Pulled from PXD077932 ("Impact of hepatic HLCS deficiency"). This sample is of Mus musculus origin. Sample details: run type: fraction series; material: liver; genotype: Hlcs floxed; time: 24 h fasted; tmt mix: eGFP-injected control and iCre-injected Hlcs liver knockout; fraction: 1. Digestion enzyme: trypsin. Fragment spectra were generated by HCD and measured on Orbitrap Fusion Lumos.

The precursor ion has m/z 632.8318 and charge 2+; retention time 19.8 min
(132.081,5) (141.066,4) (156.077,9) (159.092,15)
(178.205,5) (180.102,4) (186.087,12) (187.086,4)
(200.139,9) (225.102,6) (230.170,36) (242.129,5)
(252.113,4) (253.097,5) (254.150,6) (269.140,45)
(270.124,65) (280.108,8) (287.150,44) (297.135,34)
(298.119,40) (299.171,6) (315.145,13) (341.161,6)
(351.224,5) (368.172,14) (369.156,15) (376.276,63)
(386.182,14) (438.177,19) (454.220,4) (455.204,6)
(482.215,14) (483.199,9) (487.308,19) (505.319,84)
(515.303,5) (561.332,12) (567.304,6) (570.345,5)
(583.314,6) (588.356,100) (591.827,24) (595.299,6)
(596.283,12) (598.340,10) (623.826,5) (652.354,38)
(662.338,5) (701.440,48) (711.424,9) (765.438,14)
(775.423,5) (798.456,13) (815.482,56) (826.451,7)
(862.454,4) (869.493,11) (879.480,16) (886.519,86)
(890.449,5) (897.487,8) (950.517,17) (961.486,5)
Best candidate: QWANLM(+15.99)EK(+229.16)
Certainty: high
Other possibilities: n/a
Calculated monoisotopic mass: 1263.6484 Da
Precursor error: +0.5 ppm
Bond coverage: 6 of 7
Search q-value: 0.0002
Measured neutral mass: 1263.649 Da
Assigned peaks: imm(W) 159.092; int. AN 186.087; intact tag 230.170; a2 287.150; b2-H2O 297.135; b2-NH3 298.119; int. ANL 299.171; b2 315.145; b3-H2O 368.172; b3-NH3 369.156; y1 376.276; b3 386.182; b4-H2O 482.215; b4-NH3 483.199; y2-H2O 487.308; y2 505.319; y3-CH4SO 588.356; b5-H2O 595.299; b5-NH3 596.283; precursor-H2O^2+ 623.826; y3 652.354; y4-CH4SO 701.440; y4 765.438; y5-CH4SO 815.482; y5-NH3 862.454; y5 879.480; y6-CH4SO 886.519; y6 950.517